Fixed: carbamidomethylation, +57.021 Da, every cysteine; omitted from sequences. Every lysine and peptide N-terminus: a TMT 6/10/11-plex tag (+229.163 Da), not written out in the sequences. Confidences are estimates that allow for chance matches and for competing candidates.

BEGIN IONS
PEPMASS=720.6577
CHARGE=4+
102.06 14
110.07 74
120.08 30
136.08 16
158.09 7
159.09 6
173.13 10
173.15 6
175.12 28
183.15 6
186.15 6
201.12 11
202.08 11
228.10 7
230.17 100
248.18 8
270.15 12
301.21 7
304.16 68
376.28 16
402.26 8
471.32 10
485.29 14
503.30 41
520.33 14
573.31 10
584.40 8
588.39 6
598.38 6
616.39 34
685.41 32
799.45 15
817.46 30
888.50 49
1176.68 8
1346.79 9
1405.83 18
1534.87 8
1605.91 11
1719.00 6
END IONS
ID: ATTLSNAVSSLASTGLSLTKVDER (0.99)
Modifications: only the fixed ones
Elemental formula: C117[13C]8H217N31[15N]2O43
Theoretical neutral mass: 2878.6017 Da
Cleavages seen: 13 of 23
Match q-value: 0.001
Protein match: Phosphatidylinositol-binding clathrin assembly protein (PICALM, Q13492)
Precursor neutral mass: 2878.602 Da
Peak identities:
mz,ion
102.06,immonium E
158.09,y1-NH3
173.13,int(LS-CO)
175.12,y1
201.12,int(LS)
202.08,int(SN)
230.17,intact tag
301.21,b1
304.16,y2
402.26,b2
485.29,b3-H2O
503.30,b3
588.39,a4
598.38,b4-H2O
616.39,b4
685.41,b5-H2O
799.45,b6-H2O
817.46,b6
888.50,b7
1176.68,y8
1346.79,y10
1534.87,y12
1605.91,y13
1719.00,y14

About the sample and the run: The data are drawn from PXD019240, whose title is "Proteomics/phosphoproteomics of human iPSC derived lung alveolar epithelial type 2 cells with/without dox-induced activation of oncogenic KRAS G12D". Species: Homo sapiens. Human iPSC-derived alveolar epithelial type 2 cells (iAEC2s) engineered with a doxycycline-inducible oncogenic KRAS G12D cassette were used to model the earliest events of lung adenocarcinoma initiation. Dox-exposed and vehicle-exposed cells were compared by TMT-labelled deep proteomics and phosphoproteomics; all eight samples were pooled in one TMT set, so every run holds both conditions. Protease for the digest: trypsin. Acquisition instrument: Q Exactive HF-X. Peaks come from MaxQuant's processed lists, in which most multiply charged fragments are given as 1+.